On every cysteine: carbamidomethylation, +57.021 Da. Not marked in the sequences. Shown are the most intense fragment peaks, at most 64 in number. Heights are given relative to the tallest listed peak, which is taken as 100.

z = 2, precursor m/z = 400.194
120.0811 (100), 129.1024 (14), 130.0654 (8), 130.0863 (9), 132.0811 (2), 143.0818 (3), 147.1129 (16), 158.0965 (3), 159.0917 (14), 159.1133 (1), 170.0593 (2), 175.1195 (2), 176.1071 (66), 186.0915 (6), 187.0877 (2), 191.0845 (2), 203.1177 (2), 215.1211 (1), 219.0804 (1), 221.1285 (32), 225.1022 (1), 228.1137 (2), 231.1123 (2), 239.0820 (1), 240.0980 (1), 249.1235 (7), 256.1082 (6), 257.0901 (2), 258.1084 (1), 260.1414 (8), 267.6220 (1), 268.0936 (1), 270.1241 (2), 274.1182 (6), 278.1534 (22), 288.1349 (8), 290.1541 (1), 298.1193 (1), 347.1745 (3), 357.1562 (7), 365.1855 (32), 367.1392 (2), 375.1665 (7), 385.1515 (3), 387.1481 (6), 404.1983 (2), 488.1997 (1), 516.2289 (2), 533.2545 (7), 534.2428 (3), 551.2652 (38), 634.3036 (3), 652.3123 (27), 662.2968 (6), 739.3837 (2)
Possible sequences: {"FTWSMK": 0.99}
Molecular formula: C38H54N8O9S | Theoretical neutral mass: 798.3734 Da | Explained intensity: 74% | Bonds covered: 5 of 5 | Observed mass: 798.373 Da | Order not shown by the fragments: none
Peak assignments: 120.08 = imm(F), 129.10 = y1-H2O, 130.09 = y1-NH3, 147.11 = y1, 159.09 = imm(W), 191.08 = int SM-CO, 219.08 = int SM, 221.13 = a2, 231.11 = b2-H2O, 249.12 = b2, 256.11 = int WS-H2O, 260.14 = y2-H2O, 267.62 = y4-NH3++, 270.12 = int TW-H2O, 274.12 = int WS, 278.15 = y2, 288.13 = int TW, 347.17 = y3-H2O, 357.16 = int TWS-H2O, 365.19 = y3, 375.17 = int TWS, 533.25 = y4-H2O, 534.24 = y4-NH3, 551.27 = y4, 634.30 = y5-H2O, 652.31 = y5

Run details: The sample was obtained from Homo sapiens. The sample was digested using trypsin. Fragmented by HCD.